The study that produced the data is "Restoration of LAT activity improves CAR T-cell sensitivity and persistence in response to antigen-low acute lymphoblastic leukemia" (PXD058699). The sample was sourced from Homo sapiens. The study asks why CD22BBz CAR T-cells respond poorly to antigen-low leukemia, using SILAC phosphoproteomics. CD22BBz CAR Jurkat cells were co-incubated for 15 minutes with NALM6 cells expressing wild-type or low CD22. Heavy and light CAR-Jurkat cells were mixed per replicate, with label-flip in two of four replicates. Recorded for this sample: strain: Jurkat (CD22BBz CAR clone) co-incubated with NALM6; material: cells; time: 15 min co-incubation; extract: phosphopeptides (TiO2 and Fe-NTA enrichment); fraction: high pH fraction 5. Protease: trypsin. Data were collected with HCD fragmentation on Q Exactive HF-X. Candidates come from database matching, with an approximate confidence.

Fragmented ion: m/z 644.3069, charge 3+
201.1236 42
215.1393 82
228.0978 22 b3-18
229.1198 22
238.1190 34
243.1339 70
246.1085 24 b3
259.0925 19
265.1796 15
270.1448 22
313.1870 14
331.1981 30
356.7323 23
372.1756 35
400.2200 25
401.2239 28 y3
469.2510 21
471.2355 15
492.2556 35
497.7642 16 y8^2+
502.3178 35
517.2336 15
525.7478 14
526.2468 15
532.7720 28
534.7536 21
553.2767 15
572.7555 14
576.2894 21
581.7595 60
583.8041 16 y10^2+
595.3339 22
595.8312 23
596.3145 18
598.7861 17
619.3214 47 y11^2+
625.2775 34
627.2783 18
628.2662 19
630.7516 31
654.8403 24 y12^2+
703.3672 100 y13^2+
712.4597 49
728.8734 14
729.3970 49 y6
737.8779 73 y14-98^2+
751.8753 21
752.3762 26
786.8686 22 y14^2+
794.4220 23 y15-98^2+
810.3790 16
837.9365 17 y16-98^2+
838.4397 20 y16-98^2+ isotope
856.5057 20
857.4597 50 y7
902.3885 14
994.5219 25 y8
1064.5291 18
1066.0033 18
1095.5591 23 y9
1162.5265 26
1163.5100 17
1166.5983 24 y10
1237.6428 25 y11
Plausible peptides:
1. SASLS(ph)PAAATHQSQIYGR(+6) (0.99)
Mods: phosphorylation on S5 and a heavy SILAC label on R18 | Chemical formula: C72[13C]6H126N25O30P | Error: -2.7 ppm | Backbone bonds with an ion: 11 of 17 | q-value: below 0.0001 | Source protein: Histone acetyltransferase KAT6B (KAT6B, Q8WYB5) | Position in protein: 1929-1946 | Neutral mass: 1929.899 Da